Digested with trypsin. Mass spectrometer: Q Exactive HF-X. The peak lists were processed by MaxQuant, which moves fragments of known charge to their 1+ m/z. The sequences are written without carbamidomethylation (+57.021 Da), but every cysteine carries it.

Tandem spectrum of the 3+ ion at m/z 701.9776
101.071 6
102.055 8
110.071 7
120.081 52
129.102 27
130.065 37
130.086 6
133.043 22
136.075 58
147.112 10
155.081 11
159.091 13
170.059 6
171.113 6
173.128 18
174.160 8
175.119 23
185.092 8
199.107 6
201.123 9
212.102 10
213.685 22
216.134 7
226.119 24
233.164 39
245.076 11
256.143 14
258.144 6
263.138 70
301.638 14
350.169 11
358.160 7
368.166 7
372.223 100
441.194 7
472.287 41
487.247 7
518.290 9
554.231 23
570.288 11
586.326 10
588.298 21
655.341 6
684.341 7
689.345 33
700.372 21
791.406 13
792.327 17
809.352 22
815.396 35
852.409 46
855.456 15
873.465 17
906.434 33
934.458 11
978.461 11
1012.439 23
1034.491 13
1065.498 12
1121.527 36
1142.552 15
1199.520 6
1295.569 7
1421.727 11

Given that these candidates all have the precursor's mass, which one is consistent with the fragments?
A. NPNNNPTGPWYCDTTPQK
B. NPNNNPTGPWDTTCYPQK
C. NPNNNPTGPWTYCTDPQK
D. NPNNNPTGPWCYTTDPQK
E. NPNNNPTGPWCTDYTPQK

Answer: D (NPNNNPTGPWCYTTDPQK). Per candidate, the matched b and y ions number 8 for A, 7 for B, 9 for C, 11 for D and 8 for E.

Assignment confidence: 0.99
Matched peaks:
147.11  y1
372.22  y3
487.25  y4
588.30  y5
689.35  y6
852.41  y7
1012.44  y8
1295.57  y10
212.10  b2
554.23  b5
809.35  b8
129.10  y1-H2O
130.09  y1-NH3
258.14  y2-NH3
570.29  y5-H2O
792.33  b8-NH3
101.07  immonium Q
133.04  immonium C(cam)
136.08  immonium Y
159.09  immonium W